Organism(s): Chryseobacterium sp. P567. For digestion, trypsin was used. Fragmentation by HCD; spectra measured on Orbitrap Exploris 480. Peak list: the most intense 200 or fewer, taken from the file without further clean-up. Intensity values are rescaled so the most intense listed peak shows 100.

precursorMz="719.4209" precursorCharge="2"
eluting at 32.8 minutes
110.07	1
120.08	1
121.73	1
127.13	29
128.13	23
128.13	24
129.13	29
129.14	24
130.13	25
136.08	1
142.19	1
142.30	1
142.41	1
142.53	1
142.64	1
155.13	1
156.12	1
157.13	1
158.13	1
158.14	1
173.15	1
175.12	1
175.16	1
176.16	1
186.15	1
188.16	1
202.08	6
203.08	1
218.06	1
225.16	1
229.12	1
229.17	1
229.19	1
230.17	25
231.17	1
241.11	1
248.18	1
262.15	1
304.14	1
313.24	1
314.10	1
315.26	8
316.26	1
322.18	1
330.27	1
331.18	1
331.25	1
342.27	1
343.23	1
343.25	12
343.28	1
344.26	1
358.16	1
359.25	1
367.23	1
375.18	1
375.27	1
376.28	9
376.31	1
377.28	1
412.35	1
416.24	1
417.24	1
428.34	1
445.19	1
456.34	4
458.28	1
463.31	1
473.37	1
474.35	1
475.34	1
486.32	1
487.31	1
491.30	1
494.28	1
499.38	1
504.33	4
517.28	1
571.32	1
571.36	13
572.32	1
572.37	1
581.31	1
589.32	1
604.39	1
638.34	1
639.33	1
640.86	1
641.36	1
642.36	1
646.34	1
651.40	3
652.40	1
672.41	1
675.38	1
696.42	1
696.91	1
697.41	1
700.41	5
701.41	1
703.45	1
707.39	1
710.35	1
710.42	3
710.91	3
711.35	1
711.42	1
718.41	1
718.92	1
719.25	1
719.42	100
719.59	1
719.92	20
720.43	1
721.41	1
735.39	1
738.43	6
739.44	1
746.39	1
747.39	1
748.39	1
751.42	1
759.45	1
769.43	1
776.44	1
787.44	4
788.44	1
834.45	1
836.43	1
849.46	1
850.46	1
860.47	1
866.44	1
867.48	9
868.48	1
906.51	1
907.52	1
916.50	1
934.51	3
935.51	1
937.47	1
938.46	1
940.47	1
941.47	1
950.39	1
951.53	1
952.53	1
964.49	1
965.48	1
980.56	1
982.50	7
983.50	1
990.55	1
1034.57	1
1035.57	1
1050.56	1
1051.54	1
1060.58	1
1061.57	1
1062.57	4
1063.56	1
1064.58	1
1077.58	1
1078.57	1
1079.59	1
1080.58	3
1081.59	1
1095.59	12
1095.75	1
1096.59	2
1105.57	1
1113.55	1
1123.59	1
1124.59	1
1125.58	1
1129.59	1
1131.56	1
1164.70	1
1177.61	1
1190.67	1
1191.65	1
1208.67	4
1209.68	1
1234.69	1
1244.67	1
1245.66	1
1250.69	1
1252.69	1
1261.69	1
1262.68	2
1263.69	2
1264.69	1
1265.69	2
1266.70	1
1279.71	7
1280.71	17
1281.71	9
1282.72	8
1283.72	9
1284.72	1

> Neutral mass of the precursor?
The m/z less the proton mass (1.00728), all multiplied by 2, is 1436.827 Da.

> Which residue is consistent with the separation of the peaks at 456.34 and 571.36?
Spacing 115.02 -> aspartate (D), residue mass 115.03.

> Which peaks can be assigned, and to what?
120.08: imm(F), 127.13: reporter ion, 128.13: reporter ion, 128.13: reporter ion, 129.13: reporter ion, 129.14: reporter ion, 130.13: reporter ion, 229.12: int. LD, 230.17: tag ion, 231.17: tag ion 13C, 315.26: a1, 316.26: a1 13C, 343.25: b1, 344.26: b1 13C, 358.16: int. LDE, 359.25: y1-17, 376.28: y1, 377.28: y1 13C, 428.34: a2, 445.19: int. LDES, 456.34: b2, 486.32: y2-18, 487.31: y2-17, 504.33: y2, 571.36: b3, 572.37: b3 13C, 651.40: y3, 652.40: y3 13C, 672.41: a4, 700.41: b4, 701.41: b4 13C, 710.42: precursor-18(2+), 719.42: precursor(2+), 719.92: precursor(2+) 13C, 720.43: y4-18, 721.41: y4-17, 738.43: y4, 739.44: y4 13C, 759.45: a5, 769.43: b5-18, 787.44: b5, 788.44: b5 13C, 849.46: y5-18, 850.46: y5-18 13C, 867.48: y5, 868.48: y5 13C, 906.51: a6, 907.52: a6 13C, 916.50: b6-18, 934.51: b6, 935.51: b6 13C, 964.49: y6-18, 965.48: y6-17, 982.50: y6, 983.50: y6 13C, 1034.57: a7, 1035.57: a7 13C, 1062.57: b7, 1063.56: b7 13C, 1077.58: y7-18, 1078.57: y7-17, 1095.59: y7, 1096.59: y7 13C

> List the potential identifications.
[+229.1629]-ILDESFQK[+229.1629], 99%

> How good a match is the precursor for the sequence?
The computed m/z is 719.4213; the error is therefore -0.6 ppm.

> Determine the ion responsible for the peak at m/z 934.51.
The signal at m/z 934.51 is annotated b6: the first 6 residues (ILDESF), charge 1+.

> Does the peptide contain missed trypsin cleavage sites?
No.